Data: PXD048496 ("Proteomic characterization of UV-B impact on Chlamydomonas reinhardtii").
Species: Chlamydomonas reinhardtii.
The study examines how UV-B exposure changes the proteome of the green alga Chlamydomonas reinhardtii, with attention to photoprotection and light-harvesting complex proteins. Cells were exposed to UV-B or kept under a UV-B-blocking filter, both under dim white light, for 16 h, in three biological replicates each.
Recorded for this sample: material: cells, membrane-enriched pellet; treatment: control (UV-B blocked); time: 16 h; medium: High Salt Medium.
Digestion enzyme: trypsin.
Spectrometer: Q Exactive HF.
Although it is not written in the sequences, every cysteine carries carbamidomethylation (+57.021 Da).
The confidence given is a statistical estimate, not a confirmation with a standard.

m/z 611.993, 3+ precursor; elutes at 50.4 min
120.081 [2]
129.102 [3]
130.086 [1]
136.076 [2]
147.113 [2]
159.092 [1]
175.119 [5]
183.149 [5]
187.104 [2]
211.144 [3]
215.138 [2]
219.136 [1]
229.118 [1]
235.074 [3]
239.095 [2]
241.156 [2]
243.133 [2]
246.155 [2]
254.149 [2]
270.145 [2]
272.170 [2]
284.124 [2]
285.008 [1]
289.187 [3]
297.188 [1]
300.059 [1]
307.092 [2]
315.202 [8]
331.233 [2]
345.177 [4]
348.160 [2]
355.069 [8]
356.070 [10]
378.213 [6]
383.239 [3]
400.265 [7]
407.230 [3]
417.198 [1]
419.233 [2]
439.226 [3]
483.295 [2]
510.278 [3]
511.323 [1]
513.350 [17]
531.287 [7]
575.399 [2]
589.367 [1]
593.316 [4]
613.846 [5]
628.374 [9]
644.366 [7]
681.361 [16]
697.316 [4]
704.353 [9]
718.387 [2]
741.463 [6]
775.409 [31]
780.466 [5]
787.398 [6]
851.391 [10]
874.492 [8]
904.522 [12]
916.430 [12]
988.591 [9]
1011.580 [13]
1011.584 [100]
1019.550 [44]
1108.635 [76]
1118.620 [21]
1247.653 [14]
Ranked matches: {"TAVSDIEVDYIDIPKR": "almost certain, 99%"}
Matched intensity: 25%
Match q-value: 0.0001
Source protein: valine--tRNA ligase (CHLRE_12g537100v5, A0A2K3D577)
Protein positions: 505-520
Observed mass: 1832.957 Da
Stretches of unproven order: T1-I6, P14-K15
Marked peaks: 136.08 -> imm Y | 175.12 -> y1 | 254.15 -> b3-H2O | 383.24 -> y3-NH3 | 400.27 -> y3 | 510.28 -> y8(2+) | 513.35 -> y4 | 628.37 -> y5 | 741.46 -> y6 | 904.52 -> y7 | 1019.55 -> y8 | 1118.62 -> y9 | 1247.65 -> y10